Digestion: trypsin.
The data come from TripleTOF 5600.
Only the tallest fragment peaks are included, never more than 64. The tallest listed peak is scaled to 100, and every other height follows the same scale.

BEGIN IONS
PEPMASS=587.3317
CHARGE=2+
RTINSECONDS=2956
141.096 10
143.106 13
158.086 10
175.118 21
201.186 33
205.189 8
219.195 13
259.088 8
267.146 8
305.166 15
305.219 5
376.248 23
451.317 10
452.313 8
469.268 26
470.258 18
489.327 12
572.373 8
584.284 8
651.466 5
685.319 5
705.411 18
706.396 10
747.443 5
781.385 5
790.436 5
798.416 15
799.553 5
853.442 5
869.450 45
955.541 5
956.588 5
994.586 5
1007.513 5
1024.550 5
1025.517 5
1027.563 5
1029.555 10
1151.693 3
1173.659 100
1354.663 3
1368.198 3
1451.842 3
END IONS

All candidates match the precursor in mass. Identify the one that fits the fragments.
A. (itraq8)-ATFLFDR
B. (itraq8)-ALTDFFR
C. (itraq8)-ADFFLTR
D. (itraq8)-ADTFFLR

B, (itraq8)-ALTDFFR.

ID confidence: 99%
Assignments: 175.118: y1; 584.284: y4; 685.319: y5; 798.416: y6; 376.248: b1; 489.327: b2; 705.411: b4; 305.166: y2-NH3; 781.385: y6-NH3; 572.373: b3-H2O; 1173.659: precursor